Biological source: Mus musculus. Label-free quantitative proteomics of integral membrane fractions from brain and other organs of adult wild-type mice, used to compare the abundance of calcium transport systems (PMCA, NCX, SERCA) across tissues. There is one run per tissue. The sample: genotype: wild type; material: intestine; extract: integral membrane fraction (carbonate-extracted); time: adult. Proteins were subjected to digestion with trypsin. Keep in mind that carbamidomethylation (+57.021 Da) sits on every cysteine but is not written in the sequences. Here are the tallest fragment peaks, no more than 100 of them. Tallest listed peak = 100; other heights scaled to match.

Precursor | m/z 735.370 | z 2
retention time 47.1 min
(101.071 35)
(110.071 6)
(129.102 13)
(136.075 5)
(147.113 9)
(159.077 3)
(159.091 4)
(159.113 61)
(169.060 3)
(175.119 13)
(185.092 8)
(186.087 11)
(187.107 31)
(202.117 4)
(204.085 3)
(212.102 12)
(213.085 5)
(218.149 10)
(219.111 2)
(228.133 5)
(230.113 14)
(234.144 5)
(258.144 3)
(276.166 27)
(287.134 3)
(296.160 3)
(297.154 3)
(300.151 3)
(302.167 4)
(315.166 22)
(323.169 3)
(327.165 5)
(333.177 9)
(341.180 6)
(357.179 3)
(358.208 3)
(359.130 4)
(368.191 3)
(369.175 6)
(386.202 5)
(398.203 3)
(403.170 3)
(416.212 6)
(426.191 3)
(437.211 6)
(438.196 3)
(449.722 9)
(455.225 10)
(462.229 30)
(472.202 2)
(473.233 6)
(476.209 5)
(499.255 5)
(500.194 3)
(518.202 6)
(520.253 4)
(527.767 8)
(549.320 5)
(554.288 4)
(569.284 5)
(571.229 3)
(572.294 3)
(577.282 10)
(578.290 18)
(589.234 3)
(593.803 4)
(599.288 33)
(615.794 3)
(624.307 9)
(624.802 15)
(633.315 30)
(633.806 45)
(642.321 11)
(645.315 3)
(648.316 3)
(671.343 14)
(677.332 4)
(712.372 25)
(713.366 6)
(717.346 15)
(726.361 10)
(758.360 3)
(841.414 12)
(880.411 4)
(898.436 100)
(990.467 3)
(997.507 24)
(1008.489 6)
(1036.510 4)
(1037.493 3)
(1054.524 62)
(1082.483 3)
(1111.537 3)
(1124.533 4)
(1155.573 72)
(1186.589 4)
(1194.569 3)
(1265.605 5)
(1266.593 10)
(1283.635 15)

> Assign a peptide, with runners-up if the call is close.
SVQTGVGELHGETR, 0.99

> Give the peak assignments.
* 175.119 = y1
* 276.166 = y2
* 462.229 = y4
* 599.288 = y5
* 712.372 = y6
* 841.414 = y7
* 898.436 = y8
* 449.722 = y8^2
* 997.507 = y9
* 499.255 = y9^2
* 1054.524 = y10
* 527.767 = y10^2
* 1155.573 = y11
* 578.290 = y11^2
* 1283.635 = y12
* 642.321 = y12^2
* 187.107 = b2
* 315.166 = b3
* 416.212 = b4
* 473.233 = b5
* 758.360 = b8
* 1194.569 = b12
* 648.316 = b13^2
* 1036.510 = y10-H2O
* 1037.493 = y10-NH3
* 569.284 = y11-H2O^2
* 1266.593 = y12-NH3
* 633.315 = y12-H2O^2
* 633.806 = y12-NH3^2
* 297.154 = b3-H2O
* 398.203 = b4-H2O
* 455.225 = b5-H2O
* 554.288 = b6-H2O
* 159.113 = a2
* 726.361 = p-H2O^2
* 159.077 = internal-TG
* 202.117 = internal-QT-CO
* 212.102 = internal-QT-H2O
* 228.133 = internal-VQ
* 230.113 = internal-QT
* 258.144 = internal-TGV
* 287.134 = internal-QTG
* 386.202 = internal-VQTG
* 437.211 = internal-GELH
* 101.071 = immonium Q
* 110.071 = immonium H

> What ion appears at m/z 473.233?
The peak at m/z 473.233 is the ion b5, which here means the first 5 residues (SVQTG), charge 1+.

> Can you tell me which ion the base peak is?
m/z 898.436 is y8: the last 8 residues (GELHGETR), charge 1+.